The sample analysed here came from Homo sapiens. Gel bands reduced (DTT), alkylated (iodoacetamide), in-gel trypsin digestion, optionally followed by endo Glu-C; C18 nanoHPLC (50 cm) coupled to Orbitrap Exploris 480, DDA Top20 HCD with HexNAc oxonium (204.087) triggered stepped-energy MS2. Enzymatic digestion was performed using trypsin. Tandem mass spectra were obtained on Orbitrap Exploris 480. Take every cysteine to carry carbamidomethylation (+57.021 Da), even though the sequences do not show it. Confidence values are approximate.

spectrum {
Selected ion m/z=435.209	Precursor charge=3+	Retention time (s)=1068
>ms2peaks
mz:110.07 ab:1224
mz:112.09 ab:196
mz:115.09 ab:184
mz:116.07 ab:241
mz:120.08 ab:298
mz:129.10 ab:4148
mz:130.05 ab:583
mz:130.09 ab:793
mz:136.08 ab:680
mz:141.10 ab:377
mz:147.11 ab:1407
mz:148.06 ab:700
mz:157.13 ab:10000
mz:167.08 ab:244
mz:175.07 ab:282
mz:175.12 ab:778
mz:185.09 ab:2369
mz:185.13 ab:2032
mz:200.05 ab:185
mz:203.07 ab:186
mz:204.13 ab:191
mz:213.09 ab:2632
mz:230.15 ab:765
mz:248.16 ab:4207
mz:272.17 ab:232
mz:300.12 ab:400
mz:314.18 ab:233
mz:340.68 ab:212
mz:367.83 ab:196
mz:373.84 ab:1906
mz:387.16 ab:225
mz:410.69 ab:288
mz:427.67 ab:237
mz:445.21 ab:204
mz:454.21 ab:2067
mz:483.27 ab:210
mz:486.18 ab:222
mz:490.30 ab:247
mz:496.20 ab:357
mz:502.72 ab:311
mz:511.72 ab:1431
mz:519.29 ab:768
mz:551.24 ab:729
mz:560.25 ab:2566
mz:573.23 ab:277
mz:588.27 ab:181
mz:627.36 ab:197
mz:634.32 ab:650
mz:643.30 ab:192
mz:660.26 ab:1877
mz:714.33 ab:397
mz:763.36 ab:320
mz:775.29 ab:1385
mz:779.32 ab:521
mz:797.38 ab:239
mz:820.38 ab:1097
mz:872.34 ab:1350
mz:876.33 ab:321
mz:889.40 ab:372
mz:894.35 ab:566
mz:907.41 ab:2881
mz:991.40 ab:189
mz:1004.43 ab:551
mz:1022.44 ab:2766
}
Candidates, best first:
#1 ALPDSGEDRDTK (very high, 99%)
Monoisotopic mass: 1302.6052 Da | Bond coverage: 9 of 11 | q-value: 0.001 | Source protein: Striatin (STRN, O43815) | Organism: Homo sapiens | Observed mass: 1302.605 Da | Order not fixed by the main ion series: A1-L2, R9-D10
Fragment ions:
112.09,imm. R-NH3
116.07,y2-NH3^2+
129.10,y1-H2O
130.09,y1-NH3
147.11,y1
157.13,a2
175.07,internal-DS-CO
185.09,internal-PD-CO
185.13,b2
203.07,internal-DS
213.09,internal-PD
230.15,y2-H2O
248.16,y2
300.12,internal-PDS
373.84,y10^3+
387.16,internal-DRD
410.69,y7^2+
445.21,y8-H2O^2+
454.21,y8^2+
486.18,internal-PDSGE
502.72,y9-H2O^2+
511.72,y9^2+
519.29,y4
551.24,y10-H2O^2+
560.25,y10^2+
634.32,y5
763.36,y6
820.38,y7
889.40,y8-H2O
907.41,y8
1004.43,y9-H2O
1022.44,y9